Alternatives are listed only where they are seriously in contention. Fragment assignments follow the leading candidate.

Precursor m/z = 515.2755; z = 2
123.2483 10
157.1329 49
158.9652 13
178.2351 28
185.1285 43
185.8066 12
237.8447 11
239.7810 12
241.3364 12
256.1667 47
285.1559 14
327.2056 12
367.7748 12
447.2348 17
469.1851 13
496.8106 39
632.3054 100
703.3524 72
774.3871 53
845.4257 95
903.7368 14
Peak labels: y5 at 447.2348; y8 at 632.3054; y9 at 703.3524; y10 at 774.3871; y11 at 845.4257; b2 at 185.1285; b3 at 256.1667; b4 at 327.2056; a2 at 157.1329
First choice: AIAAAGGAGSGAR (90%)
Modifications: none; Calculated mass: 1028.5363 Da; Share of listed intensity explained: 72%; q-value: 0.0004; Observed mass: 1028.536 Da; Order not shown by the fragments: A1-I2, G6-A8, G9-R13

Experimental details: The study's record names Spodoptera frugiperda and Trichoplusia ni. Recorded for this sample: strain: High Five; material: cells; extract: tryptic peptides, high pH reversed-phase prefractionated; method: MaxQuant Andromeda peak list, HCD FTMS. The peptides result from digestion with trypsin. Peaks come from MaxQuant's processed lists, in which most multiply charged fragments are given as 1+.